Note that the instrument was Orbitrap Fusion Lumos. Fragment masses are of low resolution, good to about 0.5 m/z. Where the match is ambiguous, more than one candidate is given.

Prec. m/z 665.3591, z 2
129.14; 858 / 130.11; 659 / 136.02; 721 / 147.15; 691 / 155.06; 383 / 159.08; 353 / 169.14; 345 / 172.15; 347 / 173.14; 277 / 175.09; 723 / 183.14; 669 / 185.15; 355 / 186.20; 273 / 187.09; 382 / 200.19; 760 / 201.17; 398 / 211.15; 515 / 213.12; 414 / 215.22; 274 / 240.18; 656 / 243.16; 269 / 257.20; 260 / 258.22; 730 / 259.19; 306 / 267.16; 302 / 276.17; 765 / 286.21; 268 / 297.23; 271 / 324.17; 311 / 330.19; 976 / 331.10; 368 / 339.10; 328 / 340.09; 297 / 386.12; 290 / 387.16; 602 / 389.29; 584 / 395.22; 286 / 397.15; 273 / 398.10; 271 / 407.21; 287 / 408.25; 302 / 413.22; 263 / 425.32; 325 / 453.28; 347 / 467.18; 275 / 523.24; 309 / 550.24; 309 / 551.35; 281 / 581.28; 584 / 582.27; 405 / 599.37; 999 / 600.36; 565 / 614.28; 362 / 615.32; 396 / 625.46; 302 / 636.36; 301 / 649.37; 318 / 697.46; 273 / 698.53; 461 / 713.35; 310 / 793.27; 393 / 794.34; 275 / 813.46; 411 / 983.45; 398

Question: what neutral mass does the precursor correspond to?
In daltons, 1328.704, from (m/z − 1.00728) × 2.

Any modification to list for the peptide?
Yes; oxidation on M3.

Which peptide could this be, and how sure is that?
QAM(+15.99)GLDVPIIEK
Confidence in the match: 99%
Next best: none found

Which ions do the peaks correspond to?
129.14: y1-H2O; 147.15: y1; 172.15: a2; 183.14: b2-NH3; 200.19: b2; 276.17: y2; 386.12: b4-H2O; 387.16: b4-NH3; 389.29: y3; 407.21: y7^2; 599.37: y5; 614.28: b6-H2O; 698.53: y6; 713.35: b7-H2O; 813.46: y7; 983.45: y9